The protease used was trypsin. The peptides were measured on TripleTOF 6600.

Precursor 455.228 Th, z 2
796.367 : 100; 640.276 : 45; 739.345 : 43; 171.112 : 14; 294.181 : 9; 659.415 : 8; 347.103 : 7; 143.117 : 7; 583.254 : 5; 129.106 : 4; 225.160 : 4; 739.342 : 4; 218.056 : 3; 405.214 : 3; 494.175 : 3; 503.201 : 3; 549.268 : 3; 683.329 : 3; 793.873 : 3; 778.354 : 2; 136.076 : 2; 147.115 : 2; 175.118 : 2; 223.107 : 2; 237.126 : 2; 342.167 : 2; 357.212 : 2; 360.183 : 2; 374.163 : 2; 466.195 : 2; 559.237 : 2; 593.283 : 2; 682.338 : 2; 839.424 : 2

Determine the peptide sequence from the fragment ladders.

The precursor is at m/z 455.228, its charge is 2+, and its neutral mass is 908.441 Da.

Start at 19.018 (water plus a proton) and follow the y series from the C-terminus:
y1 147.115: +128.097 = K
y2 294.181: +147.066 = F
y4 583.254: +289.073 = maybe C(+57.02) + E; order not shown
y5 640.276: +57.022 = G
y6 739.345: +99.069 = V
y7 796.367: +57.022 = G
Step from the final y ion to the whole peptide (MH+): 113.08 = L/I

Sequence with mass gaps: LGVG[289.073 Da]FK. Read L as L or I.

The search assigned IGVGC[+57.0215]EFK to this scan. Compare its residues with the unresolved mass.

- C[+57.0215]E: calculated 289.073, observed 289.073
Its calculated mass is 908.443 Da, and the precursor gives 908.441.

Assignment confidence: high
Peak annotations: 143.117 [a2] | 147.115 [y1] | 171.112 [b2] | 294.181 [y2] | 347.103 [GC[+57.0215]E internal] | 405.214 [y3-H2O] | 583.254 [y4] | 640.276 [y5] | 739.345 [y6] | 778.354 [y7-H2O] | 796.367 [y7]